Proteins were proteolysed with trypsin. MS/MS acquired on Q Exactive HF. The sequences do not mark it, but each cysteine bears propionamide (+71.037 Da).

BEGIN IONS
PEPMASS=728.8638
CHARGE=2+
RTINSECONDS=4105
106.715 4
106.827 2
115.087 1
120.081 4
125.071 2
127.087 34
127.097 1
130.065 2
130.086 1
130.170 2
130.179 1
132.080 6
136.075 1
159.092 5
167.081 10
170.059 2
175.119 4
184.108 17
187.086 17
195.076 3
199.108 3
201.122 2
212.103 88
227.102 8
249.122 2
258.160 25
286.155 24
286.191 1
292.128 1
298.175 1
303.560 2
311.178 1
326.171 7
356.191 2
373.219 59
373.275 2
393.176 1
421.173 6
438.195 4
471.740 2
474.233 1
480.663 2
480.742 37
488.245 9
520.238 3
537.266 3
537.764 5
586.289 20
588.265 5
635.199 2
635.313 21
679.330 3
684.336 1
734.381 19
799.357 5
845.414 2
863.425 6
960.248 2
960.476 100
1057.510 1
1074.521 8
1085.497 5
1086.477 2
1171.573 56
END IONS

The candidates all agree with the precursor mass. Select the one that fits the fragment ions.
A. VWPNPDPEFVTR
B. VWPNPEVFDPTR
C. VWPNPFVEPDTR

Option B, VWPNPEVFDPTR.

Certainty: almost certain
Matched peaks:
| m/z | ion |
|---|---|
| 960.476 | y8 |
| 212.103 | int(PN) |
| 373.219 | y3 |
| 1171.573 | y10 |
| 480.742 | y8 2+ |
| 258.160 | a2 |
| 286.155 | b2 |
| 635.313 | y5 |
| 586.289 | y10 2+ |
| 734.381 | y6 |
| 184.108 | int(PN-CO) |
| 488.245 | y4 |
| 1074.521 | y9 |
| 227.102 | int(PE) |
| 326.171 | int(PEV) |
| 863.425 | y7 |
| 588.265 | int(PEVFD) |
| 159.092 | imm W |
| 537.764 | y9 2+ |
| 120.081 | imm F |
| 438.195 | int(PNPE) |
| 175.119 | y1 |
| 679.330 | y11 2+ |
| 537.266 | int(PNPEV) |
| 199.108 | int(PT) |
| 471.740 | y8-H2O 2+ |
| 356.191 | y3-NH3 |
| 845.414 | y7-H2O |
| 684.336 | int(PNPEVF) |